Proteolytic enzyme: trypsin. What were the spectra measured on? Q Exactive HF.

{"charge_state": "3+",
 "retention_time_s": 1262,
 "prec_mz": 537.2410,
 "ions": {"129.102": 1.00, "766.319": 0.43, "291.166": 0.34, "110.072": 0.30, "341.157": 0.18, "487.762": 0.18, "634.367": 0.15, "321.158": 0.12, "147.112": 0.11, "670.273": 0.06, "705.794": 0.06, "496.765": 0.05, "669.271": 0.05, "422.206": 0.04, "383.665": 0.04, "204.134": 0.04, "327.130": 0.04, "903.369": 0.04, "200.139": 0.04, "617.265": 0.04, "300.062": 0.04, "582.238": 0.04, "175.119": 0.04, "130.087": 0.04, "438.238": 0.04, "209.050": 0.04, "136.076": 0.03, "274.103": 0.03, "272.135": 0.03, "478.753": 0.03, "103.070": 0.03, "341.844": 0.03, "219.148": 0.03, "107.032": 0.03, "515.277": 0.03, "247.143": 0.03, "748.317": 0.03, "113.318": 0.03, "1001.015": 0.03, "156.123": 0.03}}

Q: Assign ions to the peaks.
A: 147.11 -> y1, 321.16 -> y2, 422.21 -> y3, 582.24 -> y4, 669.27 -> y5, 766.32 -> y6, 383.67 -> y6^2, 903.37 -> y7, 670.27 -> y11^2, 705.79 -> y12^2, 200.14 -> b2, 129.10 -> y1-H2O, 130.09 -> y1-NH3, 748.32 -> y6-H2O, 274.10 -> internal ADS, 110.07 -> imm. H, 136.08 -> imm. Y

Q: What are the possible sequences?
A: AKADSAYHPSC[Carbamidomethyl]TC[Propionamide]K (90%)

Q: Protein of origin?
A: Choline dehydrogenase, mitochondrial (CHDH, Q8NE62), residues 504 to 517.

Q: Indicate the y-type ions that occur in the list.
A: y1, y2, y3, y4, y5, y6, y7, y11 and y12.